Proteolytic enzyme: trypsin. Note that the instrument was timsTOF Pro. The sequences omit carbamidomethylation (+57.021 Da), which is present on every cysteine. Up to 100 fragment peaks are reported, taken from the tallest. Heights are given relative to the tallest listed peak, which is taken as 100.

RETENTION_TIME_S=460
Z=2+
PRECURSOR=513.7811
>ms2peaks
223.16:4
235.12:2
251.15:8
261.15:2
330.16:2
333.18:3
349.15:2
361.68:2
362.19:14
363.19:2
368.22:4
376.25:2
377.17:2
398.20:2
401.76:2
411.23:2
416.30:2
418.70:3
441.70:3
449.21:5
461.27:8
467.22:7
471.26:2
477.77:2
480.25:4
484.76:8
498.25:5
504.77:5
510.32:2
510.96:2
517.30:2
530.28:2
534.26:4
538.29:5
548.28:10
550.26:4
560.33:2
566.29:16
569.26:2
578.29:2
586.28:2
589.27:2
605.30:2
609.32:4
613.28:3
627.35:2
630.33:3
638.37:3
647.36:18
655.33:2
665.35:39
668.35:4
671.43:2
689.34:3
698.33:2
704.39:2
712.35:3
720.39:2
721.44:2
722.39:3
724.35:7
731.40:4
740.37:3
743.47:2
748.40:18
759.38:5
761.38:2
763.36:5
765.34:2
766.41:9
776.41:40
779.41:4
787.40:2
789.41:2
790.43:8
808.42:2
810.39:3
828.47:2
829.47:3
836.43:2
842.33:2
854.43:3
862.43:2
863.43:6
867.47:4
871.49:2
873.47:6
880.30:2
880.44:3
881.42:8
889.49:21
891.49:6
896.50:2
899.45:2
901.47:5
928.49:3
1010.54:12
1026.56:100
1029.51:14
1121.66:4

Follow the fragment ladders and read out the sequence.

The precursor, m/z 513.7811 with charge state 2+, has neutral mass 1025.548 Da.

y fragments, read from the C-terminus, starting with one water and one proton (19.018):
y2 261.15: +242.13 = a gap that may be E + L/I, or K + N (this step gives no order)
y4 461.27: +200.12 = a gap that may be L/I + S, or T + V (this step gives no order)
y5 560.33: +99.06 = V
y6 647.36: +87.03 = S
y7 776.41: +129.05 = E
y8 889.49: +113.08 = L/I
From the last y ion to the intact peptide (MH+): 137.06 = H

Here is the b series, read from the N-terminus and starting from a proton (1.007):
b2 251.15: +250.14 = a gap that may be H + L/I (this step gives no order)
b4 467.22: +216.07 = a gap that may be D + T, or E + S (this step gives no order)
b5 566.29: +99.07 = V
b6 665.35: +99.06 = V
b7 766.41: +101.06 = T
b8 880.44: +114.03 = N
Gap from the last b ion to MH+ - H2O: 128.10 = K

The peptide matched here is HLESVVTNK; its mass is calculated as 1025.551 Da. The masses do not tell L from I, so that choice is not read from the ladders.

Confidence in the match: 99%
Peak identities:
- 223.16: a2
- 251.15: b2
- 261.15: y2
- 330.16: internal LES
- 333.18: b6^2
- 449.21: b4-18
- 461.27: y4
- 467.22: b4
- 504.77: parent-18^2
- 538.29: a5
- 548.28: b5-18
- 560.33: y5
- 566.29: b5
- 630.33: y6-17
- 647.36: y6
- 665.35: b6
- 748.40: b7-18
- 759.38: y7-17
- 766.41: b7
- 776.41: y7
- 862.43: b8-18
- 863.43: b8-17
- 871.49: y8-18
- 880.44: b8
- 889.49: y8